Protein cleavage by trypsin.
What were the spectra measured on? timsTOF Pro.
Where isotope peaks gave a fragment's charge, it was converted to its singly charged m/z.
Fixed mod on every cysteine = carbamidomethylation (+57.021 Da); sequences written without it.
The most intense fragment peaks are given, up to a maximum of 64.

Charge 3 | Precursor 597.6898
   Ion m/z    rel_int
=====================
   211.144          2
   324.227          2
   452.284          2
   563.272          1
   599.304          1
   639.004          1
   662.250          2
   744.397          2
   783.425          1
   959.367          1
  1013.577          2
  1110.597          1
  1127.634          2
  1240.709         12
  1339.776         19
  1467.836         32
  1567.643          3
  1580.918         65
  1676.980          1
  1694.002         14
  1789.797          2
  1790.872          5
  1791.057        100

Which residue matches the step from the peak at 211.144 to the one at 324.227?
The spacing of 113.083 matches leucine or isoleucine (L/I), whose residue mass is 113.084.

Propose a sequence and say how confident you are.
PILQVINIRPISTGNR
Certainty: 99%

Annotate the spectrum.
prec = 1791.057, y14 = 1580.918, y13 = 1467.836, y12 = 1339.776, y15 = 1694.002, y11 = 1240.709, y10 = 1127.634, y7 = 744.397, b2 = 211.144, b3 = 324.227, y9 = 1013.577, b4 = 452.284, y10-NH3 = 1110.597, y15-NH3 = 1676.980